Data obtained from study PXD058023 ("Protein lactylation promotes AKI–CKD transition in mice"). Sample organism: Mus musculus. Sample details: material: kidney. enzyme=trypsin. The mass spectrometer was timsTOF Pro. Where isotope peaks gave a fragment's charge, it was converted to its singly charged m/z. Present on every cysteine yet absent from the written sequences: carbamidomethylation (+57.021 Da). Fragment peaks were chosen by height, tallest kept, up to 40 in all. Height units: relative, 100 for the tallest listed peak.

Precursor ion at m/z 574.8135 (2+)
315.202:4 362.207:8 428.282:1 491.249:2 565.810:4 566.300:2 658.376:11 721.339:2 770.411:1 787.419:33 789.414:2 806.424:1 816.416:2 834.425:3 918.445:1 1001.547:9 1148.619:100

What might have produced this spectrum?
FK[hydroxyisobutyryl]ETELPAK (prob. 0.90)

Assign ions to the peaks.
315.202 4 y3+
362.207 8 b2+
428.282 1 y4+
491.249 2 b3+
565.810 4 prec-H2O++
566.300 2 prec-NH3++
658.376 11 y6+
721.339 2 b5+
770.411 1 ?
787.419 33 y7+
789.414 2 ?
806.424 1 a6+
816.416 2 b6-H2O+
834.425 3 b6+
918.445 1 ?
1001.547 9 y8+
1148.619 100 prec+

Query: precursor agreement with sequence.
The theoretical m/z is 574.8135, which gives an error of 0.0 ppm.

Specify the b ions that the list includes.
b2, b3, b5 and b6.

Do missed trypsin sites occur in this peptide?
No site was missed.